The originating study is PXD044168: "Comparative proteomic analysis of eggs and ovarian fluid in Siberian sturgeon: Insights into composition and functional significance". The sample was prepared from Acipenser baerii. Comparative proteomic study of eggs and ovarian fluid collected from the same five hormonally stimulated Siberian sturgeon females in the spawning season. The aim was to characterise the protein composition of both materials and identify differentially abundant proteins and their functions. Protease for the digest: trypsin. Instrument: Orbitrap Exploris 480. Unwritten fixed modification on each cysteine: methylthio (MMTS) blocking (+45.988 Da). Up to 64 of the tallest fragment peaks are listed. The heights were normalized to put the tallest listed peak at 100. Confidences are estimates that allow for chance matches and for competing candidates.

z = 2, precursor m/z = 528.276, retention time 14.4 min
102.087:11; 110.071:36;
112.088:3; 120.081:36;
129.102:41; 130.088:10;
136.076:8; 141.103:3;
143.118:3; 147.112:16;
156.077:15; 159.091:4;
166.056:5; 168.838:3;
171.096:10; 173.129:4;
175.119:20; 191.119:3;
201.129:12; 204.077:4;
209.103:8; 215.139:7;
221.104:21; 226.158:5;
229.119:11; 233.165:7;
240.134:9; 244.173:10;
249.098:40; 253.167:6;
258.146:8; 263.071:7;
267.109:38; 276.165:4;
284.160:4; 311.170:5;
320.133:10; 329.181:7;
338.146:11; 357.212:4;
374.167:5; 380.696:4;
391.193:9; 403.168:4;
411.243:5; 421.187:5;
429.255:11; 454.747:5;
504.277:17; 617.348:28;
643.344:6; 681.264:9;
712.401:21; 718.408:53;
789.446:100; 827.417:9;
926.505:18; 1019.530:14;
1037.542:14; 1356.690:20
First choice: EHATLLSER (prob. 99%)
Mods: none; Formula: C44H74N14O16; Theoretical neutral mass: 1054.5407 Da; Explained intensity: 47%; Cleavages seen: 6 of 8; Neutral mass: 1054.537 Da; Residues whose order the peaks leave open: T4-L5, S7-E8
Peak labels: 789.446 y7, 718.408 y6, 249.098 b2-H2O, 267.109 b2, 110.071 H immonium, 175.119 y1, 926.505 y8, 504.277 y4, 338.146 b3, 320.133 b3-H2O, 391.193 y3, 209.103 internal-HA, 215.139 internal-TL, 454.747 y8-H2O^2, 374.167 y3-NH3, 421.187 b4-H2O, 112.088 R-NH3 immonium